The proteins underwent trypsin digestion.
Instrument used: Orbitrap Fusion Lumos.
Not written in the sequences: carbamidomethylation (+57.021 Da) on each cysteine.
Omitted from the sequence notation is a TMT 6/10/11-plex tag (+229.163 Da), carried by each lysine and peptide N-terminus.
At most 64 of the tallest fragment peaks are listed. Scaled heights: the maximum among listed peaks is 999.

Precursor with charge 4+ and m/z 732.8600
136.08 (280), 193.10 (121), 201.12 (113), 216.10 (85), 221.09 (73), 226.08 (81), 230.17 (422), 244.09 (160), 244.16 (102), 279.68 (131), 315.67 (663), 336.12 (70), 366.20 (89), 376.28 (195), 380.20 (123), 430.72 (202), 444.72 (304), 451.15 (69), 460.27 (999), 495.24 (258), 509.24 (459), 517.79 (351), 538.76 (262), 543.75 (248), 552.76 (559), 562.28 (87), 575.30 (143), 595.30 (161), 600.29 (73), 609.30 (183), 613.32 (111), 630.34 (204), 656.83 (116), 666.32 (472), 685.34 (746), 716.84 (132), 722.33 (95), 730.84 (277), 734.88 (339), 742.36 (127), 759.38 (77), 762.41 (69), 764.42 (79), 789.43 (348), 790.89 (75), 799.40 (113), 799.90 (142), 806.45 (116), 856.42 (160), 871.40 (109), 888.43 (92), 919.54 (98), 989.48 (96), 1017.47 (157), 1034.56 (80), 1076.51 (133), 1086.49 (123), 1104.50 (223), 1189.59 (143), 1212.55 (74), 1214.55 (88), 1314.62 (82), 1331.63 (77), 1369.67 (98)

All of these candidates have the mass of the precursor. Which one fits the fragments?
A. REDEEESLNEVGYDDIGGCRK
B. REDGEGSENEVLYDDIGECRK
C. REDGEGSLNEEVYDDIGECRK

Select A (REDEEESLNEVGYDDIGGCRK). b and y ions that find a matching peak: 27 for A, 3 for B and 4 for C.

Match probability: 99%
Matched peaks: 136.08 [Imm-Y], 193.10 [internal-GY-CO], 201.12 [internal-SL], 216.10 [internal-NE-CO], 221.09 [internal-GY], 226.08 [internal-NE-H2O], 230.17 [intact tag], 244.09 [internal-NE], 315.67 [b3 2+], 336.12 [internal-GYD], 376.28 [y1], 380.20 [b4 2+], 444.72 [b5 2+], 451.15 [internal-GYDD], 460.27 [y6 2+], 509.24 [b6 2+], 517.79 [y7 2+], 543.75 [b7-H2O 2+], 552.76 [b7 2+], 575.30 [y8 2+], 600.29 [b8-H2O 2+], 609.30 [b8 2+], 613.32 [b3-NH3], 630.34 [b3], 656.83 [y9 2+], 666.32 [b9 2+], 685.34 [y10 2+], 722.33 [b10-NH3 2+], 730.84 [b10 2+], 734.88 [y11 2+], 742.36 [b4-NH3], 759.38 [b4], 789.43 [y5-NH3], 799.40 [y12 2+], 799.90 [y12 2+ isotope], 806.45 [y5], 856.42 [y13 2+], 871.40 [b5-NH3], 888.43 [b5], 919.54 [y6], 989.48 [a6], 1017.47 [b6], 1034.56 [y7], 1076.51 [y17-H2O 2+], 1086.49 [b7-H2O], 1104.50 [b7], 1331.63 [b9], 1369.67 [y10]